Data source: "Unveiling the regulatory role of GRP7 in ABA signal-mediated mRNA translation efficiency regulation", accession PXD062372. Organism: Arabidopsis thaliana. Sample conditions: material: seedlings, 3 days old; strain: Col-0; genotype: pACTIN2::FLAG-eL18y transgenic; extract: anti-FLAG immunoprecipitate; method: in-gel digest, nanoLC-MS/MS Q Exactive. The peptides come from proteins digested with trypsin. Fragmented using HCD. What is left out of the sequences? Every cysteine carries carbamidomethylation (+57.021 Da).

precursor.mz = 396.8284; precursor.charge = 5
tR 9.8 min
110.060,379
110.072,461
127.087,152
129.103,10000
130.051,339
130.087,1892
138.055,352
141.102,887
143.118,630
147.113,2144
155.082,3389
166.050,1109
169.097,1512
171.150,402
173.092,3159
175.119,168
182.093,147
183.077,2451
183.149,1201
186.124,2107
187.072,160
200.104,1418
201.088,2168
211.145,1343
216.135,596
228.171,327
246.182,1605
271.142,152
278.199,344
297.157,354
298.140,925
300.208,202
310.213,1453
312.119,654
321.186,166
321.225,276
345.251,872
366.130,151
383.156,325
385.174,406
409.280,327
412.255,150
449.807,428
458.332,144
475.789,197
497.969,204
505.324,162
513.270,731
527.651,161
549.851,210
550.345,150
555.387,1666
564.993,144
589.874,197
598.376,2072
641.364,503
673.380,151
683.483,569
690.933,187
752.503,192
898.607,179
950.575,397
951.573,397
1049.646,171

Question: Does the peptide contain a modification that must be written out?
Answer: Modifications to report: none.

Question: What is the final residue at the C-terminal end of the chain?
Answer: K (lysine).

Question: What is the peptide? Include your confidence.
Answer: AQAEAEGKPAESKKPIVVK (confident)

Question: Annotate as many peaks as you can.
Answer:
m/z 129.103: y1-H2O
m/z 130.087: y1-NH3
m/z 147.113: y1
m/z 182.093: b2-H2O
m/z 183.077: b2-NH3
m/z 200.104: b2
m/z 228.171: y2-H2O
m/z 246.182: y2
m/z 271.142: b3
m/z 278.199: y5++
m/z 298.140: internal-PAE
m/z 300.208: y8+++
m/z 310.213: internal-PIV
m/z 345.251: y3
m/z 383.156: b4-NH3
m/z 385.174: internal-PAES
m/z 409.280: internal-PIVV
m/z 449.807: y8++
m/z 458.332: y4
m/z 505.324: y9-H2O++
m/z 513.270: internal-PAESK
m/z 527.651: y15+++
m/z 549.851: y10++
m/z 555.387: y5
m/z 598.376: y11++
m/z 641.364: internal-PAESKK
m/z 683.483: y6
m/z 690.933: y13++
m/z 898.607: y8

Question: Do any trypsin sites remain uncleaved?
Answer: 1; cleavage was missed after K13.

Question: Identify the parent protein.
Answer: Large ribosomal subunit protein eL8y (RPL7AB, Q9LZH9), residues 109 to 127; it is shared, with other genes numbering 2.

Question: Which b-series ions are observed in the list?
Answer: b2 and b3.

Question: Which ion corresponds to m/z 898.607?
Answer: The annotation at m/z 898.607 is y8, which stands for the last 8 residues (SKKPIVVK), charge 1+.